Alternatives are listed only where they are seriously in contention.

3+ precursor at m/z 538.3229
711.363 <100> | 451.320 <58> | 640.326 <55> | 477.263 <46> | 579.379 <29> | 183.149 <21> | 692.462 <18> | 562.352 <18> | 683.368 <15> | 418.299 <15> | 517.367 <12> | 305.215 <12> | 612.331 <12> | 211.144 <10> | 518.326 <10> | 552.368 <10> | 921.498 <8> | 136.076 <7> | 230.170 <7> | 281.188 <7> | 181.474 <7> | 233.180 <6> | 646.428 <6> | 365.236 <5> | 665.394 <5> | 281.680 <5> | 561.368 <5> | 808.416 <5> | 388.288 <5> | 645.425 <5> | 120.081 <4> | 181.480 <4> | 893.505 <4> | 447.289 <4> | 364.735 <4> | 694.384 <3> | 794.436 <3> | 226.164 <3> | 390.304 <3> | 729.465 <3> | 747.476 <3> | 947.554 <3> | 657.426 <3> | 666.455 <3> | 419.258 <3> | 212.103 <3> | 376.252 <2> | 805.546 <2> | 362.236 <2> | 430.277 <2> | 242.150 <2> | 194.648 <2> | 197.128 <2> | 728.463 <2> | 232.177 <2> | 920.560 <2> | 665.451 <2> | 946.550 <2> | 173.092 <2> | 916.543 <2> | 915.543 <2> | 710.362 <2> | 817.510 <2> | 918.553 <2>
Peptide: [TMTpro]-GDYAPILQK[TMTpro] (tentative, 50%) / [TMTpro]-GDYAPIIQK[TMTpro] (tentative, 50%)
These differ only by I and L, which have the same mass.
Observed mass: 1611.947 Da
Assigned peaks for the first candidate: 136.076: immonium Y; 183.149: internal PI-CO; 211.144: internal PI; 226.164: y1++; 242.150: internal LQ; 281.680: y2-NH3++; 305.215: cleaved tag; 362.236: b1; 451.320: y1; 477.263: b2; 561.368: y2-H2O; 562.352: y2-NH3; 579.379: y2; 612.331: a3; 640.326: b3; 683.368: a4; 692.462: y3; 711.363: b4; 805.546: y4; 808.416: b5; 893.505: a6; 921.498: b6

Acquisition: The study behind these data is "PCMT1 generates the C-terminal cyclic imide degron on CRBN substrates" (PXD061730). The study's record names Homo sapiens and Mus musculus. Peptides were generated by digestion with trypsin. Fragmentation: HCD; instrument: Orbitrap Eclipse.